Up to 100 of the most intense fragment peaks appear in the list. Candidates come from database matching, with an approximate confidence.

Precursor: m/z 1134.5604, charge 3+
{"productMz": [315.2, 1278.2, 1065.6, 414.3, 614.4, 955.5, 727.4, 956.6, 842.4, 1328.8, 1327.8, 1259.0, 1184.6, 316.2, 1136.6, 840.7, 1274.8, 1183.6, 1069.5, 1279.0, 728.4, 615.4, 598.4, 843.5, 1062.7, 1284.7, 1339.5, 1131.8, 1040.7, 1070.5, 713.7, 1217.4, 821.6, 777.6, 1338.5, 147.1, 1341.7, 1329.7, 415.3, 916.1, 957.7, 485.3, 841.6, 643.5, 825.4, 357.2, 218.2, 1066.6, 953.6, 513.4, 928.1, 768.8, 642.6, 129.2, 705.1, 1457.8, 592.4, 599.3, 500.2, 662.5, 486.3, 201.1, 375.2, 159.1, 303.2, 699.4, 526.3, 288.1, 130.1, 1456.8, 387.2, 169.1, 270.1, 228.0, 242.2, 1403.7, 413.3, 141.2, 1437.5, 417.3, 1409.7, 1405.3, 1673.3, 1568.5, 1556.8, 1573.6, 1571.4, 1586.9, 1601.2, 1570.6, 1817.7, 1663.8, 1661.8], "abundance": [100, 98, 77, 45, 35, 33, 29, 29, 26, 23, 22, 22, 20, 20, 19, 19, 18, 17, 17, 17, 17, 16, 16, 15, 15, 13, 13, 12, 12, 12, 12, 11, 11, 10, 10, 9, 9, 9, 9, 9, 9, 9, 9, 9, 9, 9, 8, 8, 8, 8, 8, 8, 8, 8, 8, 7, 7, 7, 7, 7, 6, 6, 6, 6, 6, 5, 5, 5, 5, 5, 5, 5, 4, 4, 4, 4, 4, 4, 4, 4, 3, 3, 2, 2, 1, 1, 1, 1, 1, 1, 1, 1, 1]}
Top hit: RAEQIEDINNTGTESASEEGDDSLLITVVPAK 0.99
PTMs: none; Molecular formula: C141H233N39O58; Monoisotopic mass: 3400.6482 Da; Share of listed intensity explained: 47%; Bond coverage: 22 of 31; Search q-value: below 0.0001; Protein: Nexilin (Nexn, Q7TPW1); Species: Mus musculus; Observed mass: 3400.659 Da; Order not shown by the fragments: R1-A2, E6-D7, T13-E14, S15-E18, G20-D22
Annotated peaks: 147.1 [y(1)], 201.1 [y(2)-NH3], 218.2 [y(2)], 228.0 [b(2)], 315.2 [y(3)], 357.2 [b(3)], 414.3 [y(4)], 415.3 [y(4) isotope], 485.3 [b(4)], 513.4 [y(5)], 592.4 [b(10) 2+], 598.4 [b(5)], 599.3 [b(5) isotope], 614.4 [y(6)], 615.4 [y(6) isotope], 699.4 [a(6)], 727.4 [b(6) or y(7)], 825.4 [b(7)-NH3], 840.7 [y(8)], 841.6 [y(8) isotope], 842.4 [b(7)], 843.5 [b(7) isotope], 916.1 [y(18) 2+], 953.6 [y(9)], 955.5 [b(8)], 1040.7 [y(10)], 1069.5 [b(9)], 1070.5 [b(9) isotope], 1183.6 [b(10)], 1284.7 [b(11)], 1327.8 [y(13)], 1338.5 [y(26) 2+ or b(25) 2+], 1341.7 [b(12)], 1456.8 [y(14)]

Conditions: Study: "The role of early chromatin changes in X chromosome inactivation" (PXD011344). Taxonomy: Mus musculus. Experimental condition: strain: TX1072 female embryonic stem cell line or derived clone; material: embryonic stem cell nuclear extract; extract: anti-FLAG immunoprecipitation, on-bead digest. Cleaved with trypsin. Precursors were fragmented using HCD; instrument: Orbitrap Fusion. Expect fragment mass errors of up to 0.5 m/z.